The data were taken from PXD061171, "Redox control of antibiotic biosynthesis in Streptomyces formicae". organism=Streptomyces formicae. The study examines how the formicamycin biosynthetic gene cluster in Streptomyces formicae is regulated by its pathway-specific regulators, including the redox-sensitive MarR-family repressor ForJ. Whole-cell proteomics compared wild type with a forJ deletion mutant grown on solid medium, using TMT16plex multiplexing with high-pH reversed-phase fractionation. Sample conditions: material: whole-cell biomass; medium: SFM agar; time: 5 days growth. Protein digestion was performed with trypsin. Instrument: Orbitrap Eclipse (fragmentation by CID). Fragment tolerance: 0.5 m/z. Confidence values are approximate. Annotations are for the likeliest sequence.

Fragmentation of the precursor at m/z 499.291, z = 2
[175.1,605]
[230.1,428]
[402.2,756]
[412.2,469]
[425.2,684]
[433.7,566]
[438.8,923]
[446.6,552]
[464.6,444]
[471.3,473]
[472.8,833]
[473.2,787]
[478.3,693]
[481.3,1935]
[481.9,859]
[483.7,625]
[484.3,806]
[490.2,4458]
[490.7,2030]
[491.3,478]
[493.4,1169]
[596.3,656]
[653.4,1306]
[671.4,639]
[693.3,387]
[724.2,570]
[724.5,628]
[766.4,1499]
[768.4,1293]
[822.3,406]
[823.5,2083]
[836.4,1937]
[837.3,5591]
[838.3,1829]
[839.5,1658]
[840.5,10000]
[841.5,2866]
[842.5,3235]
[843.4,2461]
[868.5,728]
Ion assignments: 175.1 [y1]; 402.2 [y4]; 490.2 [precursor-H2O++]; 596.3 [b3]; 653.4 [b4]; 766.4 [b5]; 823.5 [b6]
Candidate: [+304.2071]-GAYGLGR
Certainty: near certain
Share of listed intensity explained: 19%
Backbone bonds with an ion: 4 of 6
Precursor neutral mass: 996.567 Da